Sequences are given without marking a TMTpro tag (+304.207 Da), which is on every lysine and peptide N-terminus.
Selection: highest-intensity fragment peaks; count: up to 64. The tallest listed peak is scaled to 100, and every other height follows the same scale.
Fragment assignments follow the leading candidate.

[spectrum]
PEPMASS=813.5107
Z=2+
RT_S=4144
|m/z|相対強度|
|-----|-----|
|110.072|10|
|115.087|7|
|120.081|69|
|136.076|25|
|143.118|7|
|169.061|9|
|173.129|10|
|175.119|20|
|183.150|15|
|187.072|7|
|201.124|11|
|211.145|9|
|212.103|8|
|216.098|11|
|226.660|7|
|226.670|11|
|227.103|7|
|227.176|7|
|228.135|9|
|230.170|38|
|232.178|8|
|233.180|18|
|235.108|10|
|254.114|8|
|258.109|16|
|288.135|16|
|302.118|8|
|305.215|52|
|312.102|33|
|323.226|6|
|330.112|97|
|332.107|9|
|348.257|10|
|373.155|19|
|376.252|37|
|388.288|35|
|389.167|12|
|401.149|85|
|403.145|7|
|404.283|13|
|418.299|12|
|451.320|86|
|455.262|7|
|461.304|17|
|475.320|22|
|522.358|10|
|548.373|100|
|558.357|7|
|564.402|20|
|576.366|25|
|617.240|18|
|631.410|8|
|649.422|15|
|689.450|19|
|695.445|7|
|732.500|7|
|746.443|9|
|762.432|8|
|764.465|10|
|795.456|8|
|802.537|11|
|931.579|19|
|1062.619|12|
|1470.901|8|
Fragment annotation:
- 548.373: a3
- 451.320: y1
- 305.215: tag ion
- 376.252: b1
- 576.366: b3
- 475.320: b2
- 564.402: y2
- 931.579: b6
- 689.450: b4
- 1062.619: b7
- 802.537: b5
- 348.257: a1
- 558.357: b3-H2O
- 695.445: y3
Likeliest peptide: AVTILEMIK - near certain, 99%
Modified residues: only the fixed ones | Molecular formula: C62[13C]14H134N12[15N]4O19S | Matched intensity: 34% | Organism: Homo sapiens | Measured neutral mass: 1625.007 Da

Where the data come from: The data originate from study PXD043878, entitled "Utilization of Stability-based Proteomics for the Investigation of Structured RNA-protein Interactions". This one is from Homo sapiens. Sample conditions: strain: LNCaP; material: nuclear lysate. The enzyme used for digestion was trypsin. Instrument and fragmentation method: Orbitrap Exploris 480, HCD.